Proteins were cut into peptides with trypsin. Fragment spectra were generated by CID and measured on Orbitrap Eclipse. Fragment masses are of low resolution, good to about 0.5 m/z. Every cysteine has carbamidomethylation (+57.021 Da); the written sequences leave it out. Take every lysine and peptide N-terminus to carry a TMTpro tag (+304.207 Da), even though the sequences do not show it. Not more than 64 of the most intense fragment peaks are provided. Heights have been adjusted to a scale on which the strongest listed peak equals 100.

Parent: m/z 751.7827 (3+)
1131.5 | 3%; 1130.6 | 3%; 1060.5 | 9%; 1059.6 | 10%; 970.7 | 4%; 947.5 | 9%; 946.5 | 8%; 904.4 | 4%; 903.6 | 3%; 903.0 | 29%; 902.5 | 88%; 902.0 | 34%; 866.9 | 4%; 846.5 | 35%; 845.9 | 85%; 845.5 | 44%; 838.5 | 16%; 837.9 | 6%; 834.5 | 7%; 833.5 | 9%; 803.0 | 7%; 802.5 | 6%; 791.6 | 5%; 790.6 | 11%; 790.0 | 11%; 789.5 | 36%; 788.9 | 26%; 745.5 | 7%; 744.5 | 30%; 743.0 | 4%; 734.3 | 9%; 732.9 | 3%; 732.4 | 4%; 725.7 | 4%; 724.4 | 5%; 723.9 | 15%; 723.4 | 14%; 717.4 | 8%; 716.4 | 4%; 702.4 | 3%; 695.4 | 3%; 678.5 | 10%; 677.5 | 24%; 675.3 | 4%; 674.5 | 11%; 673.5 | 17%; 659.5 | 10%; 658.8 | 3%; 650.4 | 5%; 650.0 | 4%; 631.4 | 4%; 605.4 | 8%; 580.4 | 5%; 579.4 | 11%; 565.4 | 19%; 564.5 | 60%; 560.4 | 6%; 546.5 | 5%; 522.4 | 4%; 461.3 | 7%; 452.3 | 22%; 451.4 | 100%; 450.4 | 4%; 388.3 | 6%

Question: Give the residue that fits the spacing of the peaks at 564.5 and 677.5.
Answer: The two peaks differ by 113.0; this matches leucine or isoleucine (L/I), residue mass 113.1.

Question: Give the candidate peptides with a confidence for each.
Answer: GVVLAPESGDSFLLLK
Est. probability: 0.99
Competing matches: none

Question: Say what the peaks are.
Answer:
mz,ion
451.4,y1
452.3,y1 isotope
461.3,b2
546.5,y2-H2O
560.4,b3
564.5,y2
565.4,y2 isotope
673.5,b4
677.5,y3
678.5,y3 isotope
723.4,b12-H2O 2+
732.4,b12 2+
744.5,b5
745.5,b5 isotope
788.9,b13 2+
790.6,y4
791.6,y4 isotope
838.5,y13-H2O 2+
845.9,b14 2+
902.5,b15 2+
946.5,y15 2+
970.7,b7

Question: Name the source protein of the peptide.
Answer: DNA 3'-5' helicase (KY5_6030c, A0A291QHL9), residues 64 to 79.

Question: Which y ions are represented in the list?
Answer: y1, y2, y3, y4 and y15.

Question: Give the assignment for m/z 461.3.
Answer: m/z 461.3, ion b2, the first 2 residues (GV), charge 1+.

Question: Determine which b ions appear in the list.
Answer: b2, b3, b4, b5, b7, b12, b13, b14 and b15.